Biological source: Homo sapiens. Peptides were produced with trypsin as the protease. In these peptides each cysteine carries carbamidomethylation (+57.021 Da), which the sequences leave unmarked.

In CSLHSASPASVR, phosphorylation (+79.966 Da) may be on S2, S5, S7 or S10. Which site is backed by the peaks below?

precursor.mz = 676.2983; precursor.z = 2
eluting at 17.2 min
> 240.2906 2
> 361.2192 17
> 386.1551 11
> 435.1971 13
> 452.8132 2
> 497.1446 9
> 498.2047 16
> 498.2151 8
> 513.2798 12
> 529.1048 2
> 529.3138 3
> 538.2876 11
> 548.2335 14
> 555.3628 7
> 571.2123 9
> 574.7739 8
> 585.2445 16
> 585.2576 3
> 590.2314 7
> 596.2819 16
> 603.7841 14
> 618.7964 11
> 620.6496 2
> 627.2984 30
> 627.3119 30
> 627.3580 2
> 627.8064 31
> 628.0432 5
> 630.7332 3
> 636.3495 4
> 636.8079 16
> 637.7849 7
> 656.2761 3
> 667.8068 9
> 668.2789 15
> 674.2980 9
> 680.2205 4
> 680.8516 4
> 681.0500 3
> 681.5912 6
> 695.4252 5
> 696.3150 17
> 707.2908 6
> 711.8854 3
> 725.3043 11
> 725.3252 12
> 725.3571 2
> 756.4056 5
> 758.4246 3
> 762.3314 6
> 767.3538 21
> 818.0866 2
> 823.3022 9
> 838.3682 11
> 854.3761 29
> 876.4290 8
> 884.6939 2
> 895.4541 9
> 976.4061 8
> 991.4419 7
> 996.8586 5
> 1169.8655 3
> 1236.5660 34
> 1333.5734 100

A fit to b5 at 585.2445, y6 at 696.3150 and y7 at 767.3538 is obtained with S7 and not with S5. Compatible with y3 at 361.2192 and y5 at 529.3138: S7. Not compatible: S10. Checked against y6 at 696.3150, y7 at 767.3538 and y8 at 854.3761: S7 fits, no fit for S2. Position of the modification: S7. Written out: CSLHSAS[Phospho]PASVR.

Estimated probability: 98%
Marked peaks: 361.22 is y3 | 498.22 is b4 | 529.31 is y5 | 585.24 is b5 | 596.28 is y11^2+ | 627.31 is precursor-H3PO4^2+ | 656.28 is b6 | 696.32 is y6 | 725.30 is b7-H3PO4 | 756.41 is y8-H3PO4 | 767.35 is y7 | 854.38 is y8 | 991.44 is y9